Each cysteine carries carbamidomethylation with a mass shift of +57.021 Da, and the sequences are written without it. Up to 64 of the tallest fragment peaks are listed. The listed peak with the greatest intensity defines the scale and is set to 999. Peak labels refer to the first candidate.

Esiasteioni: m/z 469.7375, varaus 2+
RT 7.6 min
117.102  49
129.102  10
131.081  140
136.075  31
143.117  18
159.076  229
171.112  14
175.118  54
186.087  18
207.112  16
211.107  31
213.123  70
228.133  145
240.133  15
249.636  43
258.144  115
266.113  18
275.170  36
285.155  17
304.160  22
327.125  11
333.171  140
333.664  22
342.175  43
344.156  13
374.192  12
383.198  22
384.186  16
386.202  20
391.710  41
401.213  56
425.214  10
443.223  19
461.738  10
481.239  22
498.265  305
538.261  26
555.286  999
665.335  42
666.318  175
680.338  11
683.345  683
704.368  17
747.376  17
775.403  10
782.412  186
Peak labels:
y1	175.118
y5	555.286
b2	159.076
b5	384.186
b6	481.239
y3-NH3	344.156
y5-NH3	538.261
y9-H2O++	425.214
a2	131.081
Match: ASGAPPPEGR
ID confidence: tentative, 45%
Next best: HGLTEPER (speculative, 5%); another sequence or form (tentative, 50%)
Measured neutral mass: 937.460 Da

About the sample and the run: Species of origin: Homo sapiens. Experimental condition: material: colon biopsy tissue; clinical group: severe ulcerative colitis; treatment: none (no infliximab history). Protease: trypsin. Fragment spectra were generated by HCD and measured on Orbitrap Exploris 480.